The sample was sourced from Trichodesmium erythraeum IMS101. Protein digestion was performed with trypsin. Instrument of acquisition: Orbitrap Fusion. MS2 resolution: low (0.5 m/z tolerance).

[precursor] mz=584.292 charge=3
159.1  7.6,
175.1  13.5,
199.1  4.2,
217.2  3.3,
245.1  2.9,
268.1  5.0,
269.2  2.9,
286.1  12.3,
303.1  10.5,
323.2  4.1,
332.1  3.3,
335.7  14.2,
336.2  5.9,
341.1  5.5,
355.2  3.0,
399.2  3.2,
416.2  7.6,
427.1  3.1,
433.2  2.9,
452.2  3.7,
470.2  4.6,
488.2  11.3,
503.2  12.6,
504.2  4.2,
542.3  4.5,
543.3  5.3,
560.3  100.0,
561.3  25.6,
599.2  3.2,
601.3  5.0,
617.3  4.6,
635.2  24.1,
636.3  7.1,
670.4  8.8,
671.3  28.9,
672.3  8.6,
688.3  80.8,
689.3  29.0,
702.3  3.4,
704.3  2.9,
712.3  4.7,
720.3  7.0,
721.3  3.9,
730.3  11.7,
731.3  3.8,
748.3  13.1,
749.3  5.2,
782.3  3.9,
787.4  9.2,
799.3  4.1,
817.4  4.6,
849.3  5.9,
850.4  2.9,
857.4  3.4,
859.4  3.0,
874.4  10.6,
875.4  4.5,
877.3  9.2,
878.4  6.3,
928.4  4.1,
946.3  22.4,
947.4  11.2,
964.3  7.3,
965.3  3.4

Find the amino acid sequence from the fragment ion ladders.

Converting the precursor at m/z 584.292 (3+) to neutral mass gives 1749.854 Da.

y series, reading in from the C-terminus, initial value water plus a proton (19.018):
y1 175.1: +156.1 = R
y2 303.1: +128.0 = K/Q
y3 416.2: +113.1 = L/I
y4 503.2: +87.0 = S
y5 560.3: +57.1 = G
y6 688.3: +128.0 = K/Q
y7 787.4: +99.1 = V
y8 874.4: +87.0 = S
End of the y ladder to MH+: 876.5 = residues left unassigned

b ions: N-terminus first, starting mass one proton (1.007):
b2 245.1: +244.1 = possibly D + E, or F + P, or L/I + M, or M(+15.99) + P (order not shown)
b3 332.1: +87.0 = S
b4 433.2: +101.1 = T
b6 635.2: +202.0 = possibly A + M, or D + S, or T + T (order not shown)
b7 748.3: +113.1 = L/I
b8 877.3: +129.0 = E
b9 964.3: +87.0 = S

What the steps support is (244.1 Da)ST(202.0 Da)LESV(K/Q)GSL(K/Q)R; they leave the rest open. L = Leu or Ile.

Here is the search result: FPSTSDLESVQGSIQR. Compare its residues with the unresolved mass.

244.1 Da is FP, whose residues add up to 244.121.
202.0 Da is SD, whose residues add up to 202.059.
Calculated mass 1749.853 Da; observed 1749.854 Da.

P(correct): 99%
Ion assignments: y1 (175.1); b2 (245.1); y2-NH3 (286.1); y2 (303.1); b3 (332.1); y3-NH3 (399.2); y3 (416.2); b4 (433.2); y4 (503.2); y4 isotope (504.2); y5-H2O (542.3); y5-NH3 (543.3); y5 (560.3); y5 isotope (561.3); b6-H2O (617.3); b6 (635.2); b6 isotope (636.3); y6-H2O (670.4); y6-NH3 (671.3); y6-NH3 isotope (672.3); y6 (688.3); y6 isotope (689.3); b7-H2O (730.3); b7-H2O isotope (731.3); b7 (748.3); b7 isotope (749.3); y7 (787.4); y8-NH3 (857.4); b8-H2O (859.4); y8 (874.4); y8 isotope (875.4); b8 (877.3); b8 isotope (878.4); b9-H2O (946.3); b9-H2O isotope (947.4); b9 (964.3); b9 isotope (965.3)